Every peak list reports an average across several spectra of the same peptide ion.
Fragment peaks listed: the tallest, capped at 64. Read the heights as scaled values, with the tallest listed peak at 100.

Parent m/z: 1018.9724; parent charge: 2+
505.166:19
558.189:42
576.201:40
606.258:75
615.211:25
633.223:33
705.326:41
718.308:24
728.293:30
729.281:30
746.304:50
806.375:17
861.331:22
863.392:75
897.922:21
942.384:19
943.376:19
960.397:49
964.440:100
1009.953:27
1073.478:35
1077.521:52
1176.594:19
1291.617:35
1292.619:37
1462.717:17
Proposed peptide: ENC[Carbamidomethyl]TAGIDVITGTVGDMQR - 0.99
Modifications: carbamidomethylation on C3 | Elemental formula: C81H137N25O32S2 | Calculated monoisotopic mass: 2035.9303 Da | Bonds covered: 11 of 18 | Order not shown by the fragments: E1-T4, G15-R19
Assignments:
505.166  b4
558.189  b5-H2O
576.201  b5
606.258  y5
615.211  b6-H2O
633.223  b6
705.326  y6
718.308  a7
728.293  b7-H2O
729.281  b7-NH3
746.304  b7
806.375  y7
861.331  b8
863.392  y8
942.384  b9-H2O
943.376  b9-NH3
960.397  b9
964.440  y9
1009.953  prec-H2O++
1073.478  b10
1077.521  y10
1176.594  y11
1291.617  y12
1292.619  y12 isotope

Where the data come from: The sample analysed here came from Zea mays. Fragmentation by CID.